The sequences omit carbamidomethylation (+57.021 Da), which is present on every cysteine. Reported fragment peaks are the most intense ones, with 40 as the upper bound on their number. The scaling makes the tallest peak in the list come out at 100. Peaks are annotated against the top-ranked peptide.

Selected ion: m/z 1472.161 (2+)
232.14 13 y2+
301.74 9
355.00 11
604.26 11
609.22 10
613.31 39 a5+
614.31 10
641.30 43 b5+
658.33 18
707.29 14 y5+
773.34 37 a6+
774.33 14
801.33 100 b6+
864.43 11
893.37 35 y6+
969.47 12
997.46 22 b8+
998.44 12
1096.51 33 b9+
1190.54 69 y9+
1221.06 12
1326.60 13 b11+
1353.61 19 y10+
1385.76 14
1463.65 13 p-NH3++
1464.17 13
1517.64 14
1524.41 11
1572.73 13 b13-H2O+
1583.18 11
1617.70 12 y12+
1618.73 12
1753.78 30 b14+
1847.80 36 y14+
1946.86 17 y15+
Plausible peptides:
  FLQDHCPVVTETYYPTVWCWEGR: very likely, 90%
Modifications: only the fixed ones
Chemical formula: C135H187N33O38S2
Matched intensity: 73%
Bonds covered: 10 of 22
Source protein: Phospholipase ABHD3 (ABHD3, Q8WU67)
Measured neutral mass: 2942.307 Da
Residues the ladder does not order: F1-H5, P7-V8, T10-E11, T12-Y13, P15-V17, C19-E21, G22-R23

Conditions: Organism(s): Homo sapiens. Recorded for this sample: material: retinal pigment epithelium, organelle-enriched fraction; clinical group: early AMD (Minnesota Grading System stage 2). Proteins were cut into peptides with trypsin. Measured on Orbitrap Fusion Lumos.